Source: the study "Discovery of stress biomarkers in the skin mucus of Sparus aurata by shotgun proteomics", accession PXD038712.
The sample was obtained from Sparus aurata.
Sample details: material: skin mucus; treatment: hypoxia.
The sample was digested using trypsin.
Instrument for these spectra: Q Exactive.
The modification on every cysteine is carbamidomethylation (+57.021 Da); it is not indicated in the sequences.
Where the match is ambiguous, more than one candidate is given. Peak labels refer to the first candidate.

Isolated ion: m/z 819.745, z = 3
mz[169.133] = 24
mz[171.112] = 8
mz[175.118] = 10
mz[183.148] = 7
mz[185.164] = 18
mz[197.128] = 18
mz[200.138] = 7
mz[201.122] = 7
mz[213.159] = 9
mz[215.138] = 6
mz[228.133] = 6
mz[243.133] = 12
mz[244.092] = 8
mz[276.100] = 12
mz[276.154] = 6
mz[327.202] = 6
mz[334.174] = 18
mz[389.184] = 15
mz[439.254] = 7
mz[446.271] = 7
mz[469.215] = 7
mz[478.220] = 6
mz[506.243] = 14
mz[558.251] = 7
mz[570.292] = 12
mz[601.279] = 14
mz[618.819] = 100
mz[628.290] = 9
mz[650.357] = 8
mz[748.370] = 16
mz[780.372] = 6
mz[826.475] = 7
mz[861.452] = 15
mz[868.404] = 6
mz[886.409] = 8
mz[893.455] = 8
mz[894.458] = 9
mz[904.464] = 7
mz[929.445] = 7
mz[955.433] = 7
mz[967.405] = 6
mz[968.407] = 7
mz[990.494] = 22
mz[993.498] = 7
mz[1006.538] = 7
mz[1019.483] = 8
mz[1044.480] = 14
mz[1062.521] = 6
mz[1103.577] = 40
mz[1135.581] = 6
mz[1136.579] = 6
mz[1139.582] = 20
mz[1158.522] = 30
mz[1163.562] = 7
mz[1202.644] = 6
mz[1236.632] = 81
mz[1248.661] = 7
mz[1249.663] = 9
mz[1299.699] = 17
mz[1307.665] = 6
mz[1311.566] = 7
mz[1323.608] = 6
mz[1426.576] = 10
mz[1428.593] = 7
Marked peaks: 276.15 = y2+, 506.24 = y4+, 748.37 = y6+, 861.45 = y7+, 990.49 = y8+, 1103.58 = y9+, 1202.64 = y10+, 1299.70 = y11+, 650.36 = y11++, 993.50 = y18++, 601.28 = b5+, 886.41 = b8+, 1044.48 = b10+, 1158.52 = b11+, 628.29 = b12++, 868.40 = b8-H2O+, 955.43 = b9-H2O+, 478.22 = b9-H2O++, 439.25 = int PVLE, 558.25 = int PSTSAN
Likeliest peptide: KVEDEPSTSANPVLELELTEEK
Assignment confidence: 99%
Modifications: none
Theoretical neutral mass: 2456.2170 Da
Bonds covered: 12 of 21
Source protein: Pre-mRNA-splicing factor 18 (PRPF18, A0A671Y6Q3)
Protein positions: 105-126
Observed mass: 2456.213 Da